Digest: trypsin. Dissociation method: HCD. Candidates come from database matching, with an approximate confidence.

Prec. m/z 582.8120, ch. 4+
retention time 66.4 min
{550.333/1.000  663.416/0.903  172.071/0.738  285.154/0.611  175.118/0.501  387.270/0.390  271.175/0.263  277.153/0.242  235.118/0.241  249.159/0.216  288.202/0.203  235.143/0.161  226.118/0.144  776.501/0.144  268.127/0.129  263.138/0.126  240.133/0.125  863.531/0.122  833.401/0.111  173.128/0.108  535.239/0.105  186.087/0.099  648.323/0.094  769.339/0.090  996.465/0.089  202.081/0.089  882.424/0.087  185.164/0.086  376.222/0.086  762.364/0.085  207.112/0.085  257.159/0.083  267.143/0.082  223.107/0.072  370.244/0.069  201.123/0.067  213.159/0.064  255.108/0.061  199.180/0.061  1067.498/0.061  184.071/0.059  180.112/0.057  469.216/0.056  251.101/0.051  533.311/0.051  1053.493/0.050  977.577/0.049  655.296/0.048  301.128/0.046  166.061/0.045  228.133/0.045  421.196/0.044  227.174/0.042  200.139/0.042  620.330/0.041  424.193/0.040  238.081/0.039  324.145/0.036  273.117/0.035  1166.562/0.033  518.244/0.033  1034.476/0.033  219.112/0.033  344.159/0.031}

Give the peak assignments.
175.118 [y1] | 288.202 [y2] | 387.270 [y3] | 550.333 [y4] | 663.416 [y5] | 776.501 [y6] | 863.531 [y7] | 977.577 [y8] | 172.071 [b2] | 285.154 [b3] | 1053.493 [b9] | 1166.562 [b10] | 833.401 [b15++] | 271.175 [y2-NH3] | 370.244 [y3-NH3] | 533.311 [y4-NH3] | 267.143 [b3-H2O] | 268.127 [b3-NH3] | 518.244 [b9-H2O++] | 257.159 [a3] | 173.128 [internal-SL-CO] | 184.071 [internal-NS-H2O] | 185.164 [internal-VI-CO] | 186.087 [internal-NA] | 199.180 [internal-LL-CO] | 200.139 [internal-NI-CO] | 201.123 [internal-SL] | 202.081 [internal-NS] | 213.159 [internal-VI] | 227.174 [internal-LL] | 228.133 [internal-NI] | 235.118 [internal-PH] | 235.143 [internal-YV-CO] | 249.159 [internal-IY-CO] | 255.108 [internal-ANS-H2O] | 263.138 [internal-YV] | 273.117 [internal-ANS] | 277.153 [internal-IY] | 301.128 [internal-WN] | 324.145 [internal-HW] | 376.222 [internal-LYV] | 421.196 [internal-PHW] | 469.216 [internal-YAPH] | 535.239 [internal-PHWN] | 648.323 [internal-PHWNI] | 762.364 [internal-PHWNIN]

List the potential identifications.
NGIYAPHWNINANSLLYVIR
Match confidence: 99%

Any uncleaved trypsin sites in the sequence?
Missed cleavages: none.

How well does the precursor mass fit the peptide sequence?
theoretical_mz=582.8116; error=+0.6 ppm.

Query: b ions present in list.
b2, b3, b9, b10 and b15.